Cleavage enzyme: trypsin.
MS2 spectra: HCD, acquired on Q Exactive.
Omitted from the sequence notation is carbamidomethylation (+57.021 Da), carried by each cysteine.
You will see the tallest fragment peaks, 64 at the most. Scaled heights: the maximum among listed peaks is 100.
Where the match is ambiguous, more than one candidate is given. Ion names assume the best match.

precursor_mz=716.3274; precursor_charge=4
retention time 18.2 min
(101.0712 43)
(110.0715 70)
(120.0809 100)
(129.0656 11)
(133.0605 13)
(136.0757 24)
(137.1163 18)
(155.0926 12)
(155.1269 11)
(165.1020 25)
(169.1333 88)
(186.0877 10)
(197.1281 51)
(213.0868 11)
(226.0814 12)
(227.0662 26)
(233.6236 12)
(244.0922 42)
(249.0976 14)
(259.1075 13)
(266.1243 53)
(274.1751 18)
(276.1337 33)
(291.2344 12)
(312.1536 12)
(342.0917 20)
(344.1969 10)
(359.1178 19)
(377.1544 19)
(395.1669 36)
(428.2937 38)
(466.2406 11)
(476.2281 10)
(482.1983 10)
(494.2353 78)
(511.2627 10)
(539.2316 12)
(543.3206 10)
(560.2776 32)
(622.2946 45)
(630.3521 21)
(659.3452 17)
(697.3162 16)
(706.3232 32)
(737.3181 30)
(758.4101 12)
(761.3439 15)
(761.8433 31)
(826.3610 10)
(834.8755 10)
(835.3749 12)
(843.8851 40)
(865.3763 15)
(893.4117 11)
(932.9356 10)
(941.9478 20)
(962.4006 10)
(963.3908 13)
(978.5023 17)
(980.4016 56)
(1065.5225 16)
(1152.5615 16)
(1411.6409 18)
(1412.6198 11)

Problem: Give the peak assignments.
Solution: y1 +K(+8.01) 155.13, y2 +K(+8.01) 291.23, y3 +H 428.29, y4 +D 543.32, y5 +S 630.35, y6 +Q 758.41, y8 +GY 978.50, y9 +S 1065.52, y10 +S 1152.56, y13 +GSD 1411.64, y13^2+ 706.32, y15^2+ +FQ 843.89, y16^2+ +V 893.41, y17^2+ +P 941.95, b2 +HQ 266.12, b3 +E 395.17, b4 +V 494.24, b5 +Q 622.29, b6 +D 737.32, b7 +Q 865.38, b8 +D 980.40, b9^2+ +P 539.23, y1-H2O 137.12, y13-H2O^2+ 697.32, y14-H2O^2+ 761.34, y14-NH3^2+ 761.84, y15-H2O^2+ 834.88, y15-NH3^2+ 835.37, y17-H2O^2+ 932.94, b2-NH3 249.10, b3-H2O 377.15, b4-H2O 476.23, b8-H2O 962.40, b8-NH3^2+ 482.20, a4 466.24, internal PV-CO 169.13, internal QG 186.09, internal PV 197.13, internal DP 213.09, internal QD 244.09, internal HK(+8.01) 274.18, internal FQ 276.13, internal DPV 312.15, internal PVF 344.20, internal DQD 359.12, imm. Q 101.07, imm. H 110.07, imm. F 120.08, imm. Y 136.08

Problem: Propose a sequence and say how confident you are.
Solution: HQEVQDQDPVFQGSDSSGYQSDHK(+8.01)K(+8.01) [99%]